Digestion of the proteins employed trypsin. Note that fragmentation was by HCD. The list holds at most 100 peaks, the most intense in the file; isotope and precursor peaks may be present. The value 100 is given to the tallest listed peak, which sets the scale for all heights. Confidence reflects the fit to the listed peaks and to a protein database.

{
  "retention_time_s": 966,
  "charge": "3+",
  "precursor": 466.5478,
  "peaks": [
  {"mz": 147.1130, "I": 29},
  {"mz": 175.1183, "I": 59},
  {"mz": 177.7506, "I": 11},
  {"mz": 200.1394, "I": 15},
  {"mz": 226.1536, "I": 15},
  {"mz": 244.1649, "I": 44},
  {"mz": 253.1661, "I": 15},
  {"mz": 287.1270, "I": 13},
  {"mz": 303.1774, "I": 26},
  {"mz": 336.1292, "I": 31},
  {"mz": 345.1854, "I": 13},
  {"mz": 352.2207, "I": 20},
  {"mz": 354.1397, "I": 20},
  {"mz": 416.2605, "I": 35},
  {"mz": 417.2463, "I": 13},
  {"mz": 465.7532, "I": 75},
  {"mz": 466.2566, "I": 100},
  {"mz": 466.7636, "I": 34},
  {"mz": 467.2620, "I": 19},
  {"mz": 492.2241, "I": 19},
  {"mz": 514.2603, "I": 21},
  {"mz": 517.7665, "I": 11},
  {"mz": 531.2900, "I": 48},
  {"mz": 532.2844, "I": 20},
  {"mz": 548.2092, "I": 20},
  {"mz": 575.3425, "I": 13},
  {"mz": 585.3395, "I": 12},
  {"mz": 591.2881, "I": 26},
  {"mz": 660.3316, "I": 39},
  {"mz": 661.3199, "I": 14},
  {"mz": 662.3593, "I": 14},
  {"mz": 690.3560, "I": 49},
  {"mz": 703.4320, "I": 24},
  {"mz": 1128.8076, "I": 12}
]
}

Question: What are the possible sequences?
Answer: ESHPDATEDLQR (prob. 99%)

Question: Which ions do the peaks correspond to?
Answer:
175.1183	y1
531.2900	y4
660.3316	y5
416.2605	y3
336.1292	b3-H2O
303.1774	y2
591.2881	y10 2+
514.2603	y4-NH3
354.1397	b3
548.2092	b5-H2O

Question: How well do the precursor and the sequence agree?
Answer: -0.2 ppm, based on a calculated m/z of 466.5479.

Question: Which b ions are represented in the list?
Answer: b3.